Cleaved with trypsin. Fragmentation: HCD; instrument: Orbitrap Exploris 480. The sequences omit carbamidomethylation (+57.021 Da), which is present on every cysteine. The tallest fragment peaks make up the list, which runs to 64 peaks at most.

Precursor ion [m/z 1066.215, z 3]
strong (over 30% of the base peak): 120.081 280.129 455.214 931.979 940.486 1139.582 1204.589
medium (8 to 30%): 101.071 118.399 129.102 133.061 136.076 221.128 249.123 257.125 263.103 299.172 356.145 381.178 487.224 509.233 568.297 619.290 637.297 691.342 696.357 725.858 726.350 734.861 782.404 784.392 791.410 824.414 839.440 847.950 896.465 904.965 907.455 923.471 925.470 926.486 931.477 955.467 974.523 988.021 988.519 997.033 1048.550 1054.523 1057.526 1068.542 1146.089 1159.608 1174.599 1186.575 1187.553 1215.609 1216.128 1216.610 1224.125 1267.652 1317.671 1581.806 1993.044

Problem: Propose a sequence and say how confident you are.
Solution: TNDRPSIGNLAGANSLLNALPEEVIQQTFN
Reliability: 99%

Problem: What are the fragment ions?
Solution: y1 (133.061), y2 (280.129), y3 (381.178), y4 (509.233), y5 (637.297), y10 (1204.589), y11 (1317.671), b4 (487.224), b7 (784.392), b9 (955.467), b10 (1068.542), b11 (1139.582), b13 (1267.652), b14²⁺ (691.342), b15²⁺ (734.861), b16 (1581.806), b16²⁺ (791.410), b17²⁺ (847.950), b18²⁺ (904.965), b19²⁺ (940.486), b20 (1993.044), b20²⁺ (997.033), b23²⁺ (1174.599), b24²⁺ (1224.125), y2-NH3 (263.103), y5-H2O (619.290), y10-H2O (1186.575), y10-NH3 (1187.553), b15-H2O²⁺ (725.858), b15-NH3²⁺ (726.350), b16-H2O²⁺ (782.404), b17-NH3²⁺ (839.440), b18-NH3²⁺ (896.465), b19-H2O²⁺ (931.477), b19-NH3²⁺ (931.979), b20-H2O²⁺ (988.021), b20-NH3²⁺ (988.519), b24-NH3²⁺ (1215.609), int(TF-CO) (221.128), int(TF) (249.123), int(QQ) (257.125), int(NLA) (299.172), int(PEE) (356.145), int(PEEV) (455.214), int(PEEVI) (568.297), int(PEEVIQ) (696.357), imm. Q (101.071), imm. F (120.081)